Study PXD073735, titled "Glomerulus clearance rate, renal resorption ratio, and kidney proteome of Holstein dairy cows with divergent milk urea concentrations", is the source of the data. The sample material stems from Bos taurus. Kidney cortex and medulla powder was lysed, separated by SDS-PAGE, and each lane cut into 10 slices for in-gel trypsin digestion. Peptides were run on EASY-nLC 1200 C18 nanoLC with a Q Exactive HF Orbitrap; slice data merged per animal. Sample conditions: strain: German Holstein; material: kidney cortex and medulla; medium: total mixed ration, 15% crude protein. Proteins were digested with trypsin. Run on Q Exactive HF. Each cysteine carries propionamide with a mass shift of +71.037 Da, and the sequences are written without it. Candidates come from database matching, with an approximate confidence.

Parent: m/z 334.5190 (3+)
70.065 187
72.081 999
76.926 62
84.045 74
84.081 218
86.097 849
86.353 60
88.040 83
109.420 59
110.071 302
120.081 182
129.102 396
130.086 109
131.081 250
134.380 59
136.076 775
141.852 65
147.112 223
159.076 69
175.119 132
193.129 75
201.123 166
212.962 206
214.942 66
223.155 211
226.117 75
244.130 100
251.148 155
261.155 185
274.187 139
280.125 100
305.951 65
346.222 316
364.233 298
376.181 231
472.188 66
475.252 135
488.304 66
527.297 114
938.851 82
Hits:
1. HIIYVDNK [99%]
Molecular formula: C46H72N12O13
Explained intensity: 74%
Backbone bonds with an ion: 6 of 7
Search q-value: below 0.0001
From protein: long-chain-fatty-acid--CoA ligase (ACSL4, F1MBW3)
Position in protein: 226-233
Taxon: Bos taurus
Matched peaks: {"147.112": "y1", "261.155": "y2", "131.081": "y2(2+)", "376.181": "y3", "475.252": "y4", "251.148": "b2", "364.233": "b3", "527.297": "b4", "129.102": "y1-18", "130.086": "y1-17", "244.130": "y2-17", "346.222": "b3-18", "223.155": "a2", "72.081": "V immonium", "84.081": "K-17 immonium", "86.097": "L/I immonium", "88.040": "D immonium", "110.071": "H immonium", "136.076": "Y immonium"}